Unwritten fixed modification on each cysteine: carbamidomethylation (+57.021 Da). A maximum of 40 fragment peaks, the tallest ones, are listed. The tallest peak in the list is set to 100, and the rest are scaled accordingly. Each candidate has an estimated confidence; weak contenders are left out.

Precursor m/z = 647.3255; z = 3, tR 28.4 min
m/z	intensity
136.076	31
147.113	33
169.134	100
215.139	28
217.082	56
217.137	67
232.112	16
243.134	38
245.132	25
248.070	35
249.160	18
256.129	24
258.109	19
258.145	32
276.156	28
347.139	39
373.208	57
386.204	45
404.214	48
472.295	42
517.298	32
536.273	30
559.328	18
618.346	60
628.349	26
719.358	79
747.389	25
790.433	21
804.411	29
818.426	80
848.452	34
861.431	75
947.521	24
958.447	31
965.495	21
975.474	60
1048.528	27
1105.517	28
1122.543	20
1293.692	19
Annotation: y1 (147.11); TI internal (215.14); LM-CO internal (217.14); LM internal (245.13); SC internal (248.07); QE internal (258.11); y2-H2O (258.15); y2 (276.16); VSC internal (347.14); y3-H2O (386.20); y3 (404.21); b4 (472.30); y4 (517.30); b5 (559.33); y5 (618.35); b6 (719.36); y6 (747.39); a7 (790.43); y7 (804.41); b7 (818.43); y8 (861.43); y9-NH3 (958.45); b8 (965.50); y9 (975.47); y10-NH3 (1105.52); y10 (1122.54)
Candidate sequences:
1) KLMVSCVFNGGETIQEK, 99%
PTMs: only the fixed ones | Calculated monoisotopic mass: 1938.9543 Da | Precursor mass error: +0.2 ppm | Explained intensity: 67% | Protein: High molecular weight rhoptry protein 2 (RhopH2, C0H571) | Position in protein: 846-862 | Taxon: Plasmodium falciparum | Order not fixed by the main ion series: K1-V4

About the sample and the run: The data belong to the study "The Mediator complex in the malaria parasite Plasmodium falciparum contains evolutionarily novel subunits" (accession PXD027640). The material is from Plasmodium falciparum 3D7. Conditions of this sample: strain: 3D7; genotype: PfMed31 HA-tagged; treatment: bait: PfMed31-HA. Enzyme used for proteolysis: trypsin. Run on Q Exactive.